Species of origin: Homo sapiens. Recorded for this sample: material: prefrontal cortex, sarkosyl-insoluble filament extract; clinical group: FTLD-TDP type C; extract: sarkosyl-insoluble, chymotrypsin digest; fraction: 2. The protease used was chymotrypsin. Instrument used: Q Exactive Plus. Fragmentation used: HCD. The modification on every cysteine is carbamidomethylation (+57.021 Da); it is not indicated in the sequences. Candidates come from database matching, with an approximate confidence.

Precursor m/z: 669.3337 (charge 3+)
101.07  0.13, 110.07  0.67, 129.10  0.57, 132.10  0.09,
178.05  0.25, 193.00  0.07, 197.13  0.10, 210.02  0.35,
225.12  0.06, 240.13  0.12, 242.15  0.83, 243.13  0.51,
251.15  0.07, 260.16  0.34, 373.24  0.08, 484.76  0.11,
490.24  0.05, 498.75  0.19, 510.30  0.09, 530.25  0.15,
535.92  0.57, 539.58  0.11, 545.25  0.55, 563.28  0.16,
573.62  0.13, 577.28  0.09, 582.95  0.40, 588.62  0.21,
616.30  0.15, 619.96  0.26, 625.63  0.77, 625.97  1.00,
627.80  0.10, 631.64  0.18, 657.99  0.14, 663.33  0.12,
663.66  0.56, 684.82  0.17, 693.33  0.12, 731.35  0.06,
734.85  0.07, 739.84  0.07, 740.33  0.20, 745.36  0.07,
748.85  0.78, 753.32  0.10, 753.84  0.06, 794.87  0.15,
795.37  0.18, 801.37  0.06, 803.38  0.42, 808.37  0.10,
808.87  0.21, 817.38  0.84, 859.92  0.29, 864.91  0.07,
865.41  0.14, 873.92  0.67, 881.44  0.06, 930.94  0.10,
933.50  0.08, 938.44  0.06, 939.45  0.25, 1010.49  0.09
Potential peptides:
#1 KEQMRVSHEENQHLQL 99%
Calculated mass: 2004.9800 Da | Error: -0.3 ppm | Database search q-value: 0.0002 | Protein: ERC protein 2 (ERC2, O15083) | Position in protein: 208-223 | Taxon: Homo sapiens | Residues the ladder does not order: E2-H8
Fragment ions: 817.38 [b13++], 242.15 [y2-H2O], 748.85 [b12++], 110.07 [imm(H)], 873.92 [b14++], 663.66 [precursor-NH3+++], 243.13 [y2-NH3], 260.16 [y2], 939.45 [y15++], 808.87 [b13-NH3++], 740.33 [b12-NH3++], 498.75 [b8++], 684.82 [b11++], 563.28 [b9++], 865.41 [b14-NH3++], 101.07 [imm(Q)], 240.13 [b2-H2O], 663.33 [precursor-H2O+++], 930.94 [y15-NH3++], 808.37 [b13-H2O++], 627.80 [b10++], 510.30 [y4], 132.10 [y1], 1010.49 [y8], 373.24 [y3], 864.91 [b14-H2O++], 739.84 [b12-H2O++], 251.15 [int. HL], 881.44 [y7], 490.24 [b8-NH3++]